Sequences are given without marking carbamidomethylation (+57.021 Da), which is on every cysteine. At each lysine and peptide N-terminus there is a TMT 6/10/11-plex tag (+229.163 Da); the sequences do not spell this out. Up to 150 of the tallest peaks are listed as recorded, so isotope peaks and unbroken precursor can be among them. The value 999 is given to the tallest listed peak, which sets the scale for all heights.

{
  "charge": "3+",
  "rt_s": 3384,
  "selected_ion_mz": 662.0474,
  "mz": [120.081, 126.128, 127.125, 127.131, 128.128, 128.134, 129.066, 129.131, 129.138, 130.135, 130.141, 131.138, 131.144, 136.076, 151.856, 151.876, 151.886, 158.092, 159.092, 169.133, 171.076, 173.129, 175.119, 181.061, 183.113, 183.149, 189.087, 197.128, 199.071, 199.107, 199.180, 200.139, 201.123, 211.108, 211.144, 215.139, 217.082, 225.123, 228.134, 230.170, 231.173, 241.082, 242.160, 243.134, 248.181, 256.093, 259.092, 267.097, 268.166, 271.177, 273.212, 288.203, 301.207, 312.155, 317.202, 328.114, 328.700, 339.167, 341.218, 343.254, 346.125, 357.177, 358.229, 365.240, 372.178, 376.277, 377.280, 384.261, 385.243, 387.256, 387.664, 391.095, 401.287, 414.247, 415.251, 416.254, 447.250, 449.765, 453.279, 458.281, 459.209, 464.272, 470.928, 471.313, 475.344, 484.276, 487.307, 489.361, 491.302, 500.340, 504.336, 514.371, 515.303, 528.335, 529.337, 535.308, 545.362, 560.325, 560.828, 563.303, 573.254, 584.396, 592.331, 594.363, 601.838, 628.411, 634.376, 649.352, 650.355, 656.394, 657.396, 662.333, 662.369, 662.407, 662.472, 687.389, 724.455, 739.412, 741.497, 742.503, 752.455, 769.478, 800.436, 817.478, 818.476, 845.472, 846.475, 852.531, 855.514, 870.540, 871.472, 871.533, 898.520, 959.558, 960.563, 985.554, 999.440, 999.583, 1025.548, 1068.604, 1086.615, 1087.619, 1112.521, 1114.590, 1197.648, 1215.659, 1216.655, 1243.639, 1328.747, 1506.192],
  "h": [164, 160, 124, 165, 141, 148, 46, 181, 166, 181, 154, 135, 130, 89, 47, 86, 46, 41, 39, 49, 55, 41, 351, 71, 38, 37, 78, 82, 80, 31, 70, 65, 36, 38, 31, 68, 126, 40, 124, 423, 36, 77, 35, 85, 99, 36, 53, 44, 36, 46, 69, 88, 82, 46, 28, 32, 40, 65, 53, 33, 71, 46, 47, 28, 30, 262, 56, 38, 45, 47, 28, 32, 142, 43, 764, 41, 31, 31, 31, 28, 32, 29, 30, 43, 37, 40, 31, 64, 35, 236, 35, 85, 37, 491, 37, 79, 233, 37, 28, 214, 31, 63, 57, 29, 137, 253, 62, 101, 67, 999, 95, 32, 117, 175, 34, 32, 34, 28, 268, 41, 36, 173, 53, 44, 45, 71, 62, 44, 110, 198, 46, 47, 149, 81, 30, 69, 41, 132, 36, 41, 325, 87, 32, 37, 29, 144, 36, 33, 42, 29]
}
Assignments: 175.12 = y1 +R, 288.20 = y2 +I, 401.29 = y3 +L, 514.37 = y4 +I, 628.41 = y5 +N, 741.50 = y6 +L, 870.54 = y7 +E, 999.58 = y8 +E, 1086.62 = y9 +S, 1215.66 = y10 +E, 1328.75 = y11 +L, 301.21 = b1 +A, 415.25 = b2 +N, 528.34 = b3 +L, 656.39 = b4 +Q, 769.48 = b5 +L, 898.52 = b6 +E, 985.55 = b7 +S, 1114.59 = b8 +E, 1243.64 = b9 +E, 158.09 = y1-NH3, 271.18 = y2-NH3, 384.26 = y3-NH3, 852.53 = y7-H2O, 1068.60 = y9-H2O, 1197.65 = y10-H2O, 752.46 = b5-NH3, 273.21 = a1, 387.26 = a2, 500.34 = a3, 189.09 = int ES-CO, 199.07 = int ES-H2O, 200.14 = int NL-CO, 215.14 = int LE-CO, 217.08 = int ES, 225.12 = int LE-H2O, 228.13 = int NL, 241.08 = int EE-H2O, 243.13 = int LE, 259.09 = int EE, 328.11 = int ESE-H2O, 339.17 = int ELN-H2O, 341.22 = int LNI, 346.13 = int ESE, 357.18 = int ELN, 372.18 = int EEL, 459.21 = int LESE, 484.28 = int LQLE, 230.17 = cleaved tag, 126.13 = reporter ion, 127.13 = reporter ion, 127.13 = reporter ion, 128.13 = reporter ion, 128.13 = reporter ion, 129.13 = reporter ion, 129.14 = reporter ion, 130.14 = reporter ion, 130.14 = reporter ion, 131.14 = reporter ion, 131.14 = reporter ion, 231.17 = cleaved tag isotope, 416.25 = b2 isotope, 529.34 = b3 isotope, 657.40 = b4 isotope, 742.50 = y6 isotope, 1087.62 = y9 isotope, 1216.66 = y10 isotope
Sequence: ANLQLESEELNILIR
Estimated confidence: firm, 99%
PTMs: only the fixed ones; Precursor error: +0.0 ppm; Cleavages seen: 14 of 14; Observed mass: 1983.120 Da; Residues the ladder does not order: none

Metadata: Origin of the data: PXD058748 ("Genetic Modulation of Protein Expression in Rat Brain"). Sample from Rattus norvegicus. Recorded for this sample: material: whole brain. Proteins were proteolysed with trypsin. Recorded with HCD fragmentation (instrument: Orbitrap Fusion).